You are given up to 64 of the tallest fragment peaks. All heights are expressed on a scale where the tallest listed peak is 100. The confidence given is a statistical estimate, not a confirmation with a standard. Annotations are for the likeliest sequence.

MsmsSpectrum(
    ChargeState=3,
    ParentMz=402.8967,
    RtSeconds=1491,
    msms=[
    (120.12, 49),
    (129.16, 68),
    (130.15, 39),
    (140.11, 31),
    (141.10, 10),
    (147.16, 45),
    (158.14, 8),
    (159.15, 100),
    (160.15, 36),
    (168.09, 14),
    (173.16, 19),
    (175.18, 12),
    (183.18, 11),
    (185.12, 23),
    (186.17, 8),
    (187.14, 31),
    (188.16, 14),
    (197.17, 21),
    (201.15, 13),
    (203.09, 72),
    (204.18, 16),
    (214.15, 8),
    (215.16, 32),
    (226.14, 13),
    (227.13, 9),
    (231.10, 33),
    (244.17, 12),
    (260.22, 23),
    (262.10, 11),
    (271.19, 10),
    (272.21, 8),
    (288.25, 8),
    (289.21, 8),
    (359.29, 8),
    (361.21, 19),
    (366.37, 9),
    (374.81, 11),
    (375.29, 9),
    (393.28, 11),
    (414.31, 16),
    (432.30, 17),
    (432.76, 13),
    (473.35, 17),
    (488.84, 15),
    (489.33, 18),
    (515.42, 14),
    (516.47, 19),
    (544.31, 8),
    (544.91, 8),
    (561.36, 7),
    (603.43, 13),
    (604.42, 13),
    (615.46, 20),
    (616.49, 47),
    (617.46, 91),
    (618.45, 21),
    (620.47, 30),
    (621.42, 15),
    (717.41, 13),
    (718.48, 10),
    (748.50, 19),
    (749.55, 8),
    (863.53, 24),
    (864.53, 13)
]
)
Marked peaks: 147.16 is y1 +K, 260.22 is y2 +L, 359.29 is y3 +V, 473.35 is y4 +N, 620.47 is y5 +F, 748.50 is y6 +K, 374.81 is y6²⁺, 863.53 is y7 +D, 432.30 is y7²⁺, 488.84 is y8²⁺ +L, 231.10 is b2 +TE, 129.16 is y1-H2O, 544.31 is y9-H2O²⁺, 203.09 is a2, 120.12 is imm F, 621.42 is y5 M+1, 749.55 is y6 M+1, 864.53 is y7 M+1
Possible identities: {"TELDKFNVLK": 0.99}
Modified residues: none; Species: Nitrosopumilus maritimus

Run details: The origin of the sample is Nitrosopumilus maritimus SCM1. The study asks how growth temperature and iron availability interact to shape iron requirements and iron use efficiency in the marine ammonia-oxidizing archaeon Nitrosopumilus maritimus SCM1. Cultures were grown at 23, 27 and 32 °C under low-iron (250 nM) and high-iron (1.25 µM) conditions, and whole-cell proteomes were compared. Conditions of this sample: strain: SCM1; material: whole cells; medium: trace metal clean medium with 1 mM ammonia. Cleavage enzyme: trypsin. The peptides were measured on Orbitrap Fusion. Fragment m/z values are accurate only to about 0.5.